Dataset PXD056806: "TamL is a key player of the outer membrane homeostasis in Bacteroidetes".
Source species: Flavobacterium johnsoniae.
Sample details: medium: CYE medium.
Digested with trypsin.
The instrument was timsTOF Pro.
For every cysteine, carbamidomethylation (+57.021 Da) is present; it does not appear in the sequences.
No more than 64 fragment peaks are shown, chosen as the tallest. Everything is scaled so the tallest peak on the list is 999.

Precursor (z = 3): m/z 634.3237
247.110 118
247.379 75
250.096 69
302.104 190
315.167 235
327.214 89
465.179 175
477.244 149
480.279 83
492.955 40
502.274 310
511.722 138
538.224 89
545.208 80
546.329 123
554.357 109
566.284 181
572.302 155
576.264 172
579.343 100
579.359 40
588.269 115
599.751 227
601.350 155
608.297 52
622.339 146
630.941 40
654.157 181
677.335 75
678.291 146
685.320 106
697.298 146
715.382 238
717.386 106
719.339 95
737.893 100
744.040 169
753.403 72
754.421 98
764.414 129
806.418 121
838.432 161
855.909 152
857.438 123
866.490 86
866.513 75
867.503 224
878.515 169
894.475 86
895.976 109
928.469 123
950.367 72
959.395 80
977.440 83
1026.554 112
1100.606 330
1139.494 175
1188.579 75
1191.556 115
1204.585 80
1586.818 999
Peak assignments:
b3 315.167
y4 480.279
b5 545.208
y5 579.343
y7 753.403
y8 866.490
y10 1100.606
y15 1586.818
Proposed sequence: NSIDDAGKYAISSVYGLK
Confidence: 90%
Elemental formula: C84H133N21O29
Calculated mass: 1899.9578 Da
Mass error: -4.5 ppm
Intensity explained: 23%
Cleavages seen: 7 of 17
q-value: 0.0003
Protein match: Beta-lactamase-related domain-containing protein (SAMN05444388_101763, A0A1M5H9N9)
Measured neutral mass: 1899.949 Da
Stretches of unproven order: N1-I3, A6-K8, Y9-A10, Y15-K18